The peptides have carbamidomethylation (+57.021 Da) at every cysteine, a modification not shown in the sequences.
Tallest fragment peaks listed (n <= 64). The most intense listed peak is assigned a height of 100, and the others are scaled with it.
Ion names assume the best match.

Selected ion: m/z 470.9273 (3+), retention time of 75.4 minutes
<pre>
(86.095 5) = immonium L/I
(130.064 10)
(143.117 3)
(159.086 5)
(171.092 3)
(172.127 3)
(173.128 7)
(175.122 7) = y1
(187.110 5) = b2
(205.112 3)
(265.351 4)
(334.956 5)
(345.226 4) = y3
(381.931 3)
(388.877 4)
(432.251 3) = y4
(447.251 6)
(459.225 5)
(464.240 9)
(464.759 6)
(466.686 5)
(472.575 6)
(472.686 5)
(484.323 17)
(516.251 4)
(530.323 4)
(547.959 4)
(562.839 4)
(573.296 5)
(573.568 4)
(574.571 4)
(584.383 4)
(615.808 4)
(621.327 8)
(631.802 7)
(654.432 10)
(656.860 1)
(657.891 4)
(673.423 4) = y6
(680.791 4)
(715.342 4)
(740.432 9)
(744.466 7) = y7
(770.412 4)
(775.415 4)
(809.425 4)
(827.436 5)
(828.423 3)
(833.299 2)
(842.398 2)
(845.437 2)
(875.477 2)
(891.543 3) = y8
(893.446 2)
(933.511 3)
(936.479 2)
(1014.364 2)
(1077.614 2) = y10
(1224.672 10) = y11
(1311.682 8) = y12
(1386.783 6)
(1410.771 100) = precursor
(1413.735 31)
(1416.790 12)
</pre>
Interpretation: VSFGEFALKSVAR
Conf.: good
Modified residues: none | Chemical formula: C65H103N17O18 | Calculated monoisotopic mass: 1409.7667 Da | Precursor error: -4.7 ppm | Share of listed intensity explained: 36% | Backbone bonds with an ion: 9 of 12 | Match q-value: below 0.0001 | Organism: Pseudomonas fluorescens | Stretches of unproven order: G4-E5, L8-K9, V11-A12

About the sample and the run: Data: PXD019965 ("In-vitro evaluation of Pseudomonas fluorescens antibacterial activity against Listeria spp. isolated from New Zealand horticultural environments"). This sample is of Pseudomonas fluorescens origin. Experimental condition: material: cells; medium: BHI broth; time: 24 h growth; extract: whole-cell lysate, tryptic digest. The digestion used trypsin. The instrument was TripleTOF 6600.